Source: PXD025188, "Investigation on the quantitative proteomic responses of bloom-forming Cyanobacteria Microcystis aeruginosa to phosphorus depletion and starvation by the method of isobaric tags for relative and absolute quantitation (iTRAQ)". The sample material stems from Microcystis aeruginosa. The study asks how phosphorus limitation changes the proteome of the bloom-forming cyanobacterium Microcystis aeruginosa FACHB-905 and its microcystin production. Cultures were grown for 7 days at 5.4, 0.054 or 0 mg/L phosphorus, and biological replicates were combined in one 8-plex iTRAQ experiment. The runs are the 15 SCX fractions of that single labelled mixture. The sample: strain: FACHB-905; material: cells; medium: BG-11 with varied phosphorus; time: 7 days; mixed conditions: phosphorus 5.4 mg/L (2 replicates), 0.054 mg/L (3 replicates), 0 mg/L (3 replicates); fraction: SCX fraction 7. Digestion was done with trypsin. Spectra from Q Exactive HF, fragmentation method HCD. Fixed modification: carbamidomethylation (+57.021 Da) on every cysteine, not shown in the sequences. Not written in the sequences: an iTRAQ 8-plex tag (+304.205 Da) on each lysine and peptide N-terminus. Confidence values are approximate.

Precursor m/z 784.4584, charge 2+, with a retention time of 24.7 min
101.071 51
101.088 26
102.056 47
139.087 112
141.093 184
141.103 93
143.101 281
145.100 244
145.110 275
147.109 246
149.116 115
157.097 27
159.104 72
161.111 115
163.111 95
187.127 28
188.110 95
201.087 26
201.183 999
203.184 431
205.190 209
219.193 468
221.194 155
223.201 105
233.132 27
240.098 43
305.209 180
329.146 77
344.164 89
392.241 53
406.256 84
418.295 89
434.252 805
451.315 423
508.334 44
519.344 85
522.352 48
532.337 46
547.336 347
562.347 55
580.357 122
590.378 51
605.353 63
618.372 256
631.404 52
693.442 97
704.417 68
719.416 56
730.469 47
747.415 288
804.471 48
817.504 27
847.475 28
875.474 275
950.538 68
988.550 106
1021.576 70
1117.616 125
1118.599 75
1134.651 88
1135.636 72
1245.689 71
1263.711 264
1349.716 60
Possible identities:
1. ELAEQLEK [secure]
PTMs: only the fixed ones | Chemical formula: C55[13C]14H118N16[15N]2O22 | Monoisotopic mass: 1566.9078 Da | Matched intensity: 39% | Bond coverage: 7 of 7 | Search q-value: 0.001 | From protein: NAD(P) transhydrogenase subunit beta (pntB, B0JL21) | Residues: 331-338 | Organism: Microcystis aeruginosa
Peaks accounted for: 101.07 = immonium Q, 102.06 = immonium E, 305.21 = intact tag, 329.15 = internal AEQ, 406.26 = a1, 434.25 = b1, 451.32 = y1, 519.34 = a2, 547.34 = b2, 562.35 = y2-H2O, 580.36 = y2, 590.38 = a3, 618.37 = b3, 693.44 = y3, 719.42 = a4, 747.42 = b4, 804.47 = y4-NH3, 847.48 = a5, 875.47 = b5, 950.54 = y5, 988.55 = b6, 1021.58 = y6, 1134.65 = y7